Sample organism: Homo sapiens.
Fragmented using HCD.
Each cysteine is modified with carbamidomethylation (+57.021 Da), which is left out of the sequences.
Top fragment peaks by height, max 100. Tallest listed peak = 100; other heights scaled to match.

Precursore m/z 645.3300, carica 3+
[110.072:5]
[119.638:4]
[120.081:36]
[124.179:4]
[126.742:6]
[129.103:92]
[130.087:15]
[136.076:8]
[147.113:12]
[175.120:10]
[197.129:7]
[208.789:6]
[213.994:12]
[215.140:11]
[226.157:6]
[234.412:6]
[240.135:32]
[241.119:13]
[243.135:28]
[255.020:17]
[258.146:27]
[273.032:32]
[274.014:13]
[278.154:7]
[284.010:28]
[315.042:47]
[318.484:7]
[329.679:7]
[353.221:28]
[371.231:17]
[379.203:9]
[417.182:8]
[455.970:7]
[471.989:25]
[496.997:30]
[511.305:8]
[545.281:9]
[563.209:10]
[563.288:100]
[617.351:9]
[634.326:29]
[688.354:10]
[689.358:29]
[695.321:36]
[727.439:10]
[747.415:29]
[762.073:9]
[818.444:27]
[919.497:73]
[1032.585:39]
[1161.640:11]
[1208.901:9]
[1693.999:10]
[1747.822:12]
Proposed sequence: [Carbamyl]-ADRMQKEITALAPSTMK, probability 0.90
Monoisotopic mass: 1932.9761 Da
Observed mass: 1932.968 Da
Matched peaks: 563.29: y5, 129.10: y1-H2O, 919.50: y9, 1032.59: y10, 747.42: y7, 634.33: y6, 353.22: int ALAP, 818.44: y8, 371.23: int KEI, 130.09: y1-NH3, 147.11: y1, 1161.64: y11, 379.20: y3, 545.28: y5-H2O, 417.18: int PSTM, 278.15: y2